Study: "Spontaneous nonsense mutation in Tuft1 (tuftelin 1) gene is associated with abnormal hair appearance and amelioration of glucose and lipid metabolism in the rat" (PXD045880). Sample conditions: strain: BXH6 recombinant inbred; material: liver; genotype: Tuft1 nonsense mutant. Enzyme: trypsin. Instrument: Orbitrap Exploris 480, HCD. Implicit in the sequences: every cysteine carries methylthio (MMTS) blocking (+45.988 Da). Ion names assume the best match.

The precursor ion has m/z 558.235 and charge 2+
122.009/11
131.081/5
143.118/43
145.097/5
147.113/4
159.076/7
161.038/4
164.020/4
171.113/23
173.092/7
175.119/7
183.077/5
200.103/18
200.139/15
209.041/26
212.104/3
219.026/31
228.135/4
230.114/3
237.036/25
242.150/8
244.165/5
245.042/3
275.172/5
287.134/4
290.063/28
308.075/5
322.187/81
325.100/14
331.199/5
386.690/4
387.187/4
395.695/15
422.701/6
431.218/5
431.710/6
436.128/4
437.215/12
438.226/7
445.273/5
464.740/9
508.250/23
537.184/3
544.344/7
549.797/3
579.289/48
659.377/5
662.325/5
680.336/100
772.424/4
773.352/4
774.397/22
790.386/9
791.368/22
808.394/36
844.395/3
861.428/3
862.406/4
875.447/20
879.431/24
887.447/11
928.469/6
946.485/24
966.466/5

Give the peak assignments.
175.119 y(1), 322.187 y(2), 437.215 y(3), 508.250 y(4), 579.289 y(5), 680.336 y(6), 808.394 y(7), 879.431 y(8), 966.466 y(9), 237.036 b(2), 308.075 b(3), 436.128 b(4), 537.184 b(5), 662.325 y(6)-H2O, 790.386 y(7)-H2O, 791.368 y(7)-NH3, 395.695 y(7)-H2O(2+), 861.428 y(8)-H2O, 862.406 y(8)-NH3, 431.218 y(8)-H2O(2+), 431.710 y(8)-NH3(2+), 219.026 b(2)-H2O, 290.063 b(3)-H2O, 122.009 a(1), 209.041 a(2), 131.081 internal SA-CO, 145.097 internal TA-CO, 159.076 internal SA, 173.092 internal TA, 200.103 internal AQ, 212.104 internal QT-H2O, 230.114 internal QT, 287.134 internal SAQ

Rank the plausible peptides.
* CSAQTAADFR, probability 99%

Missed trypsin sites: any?
No.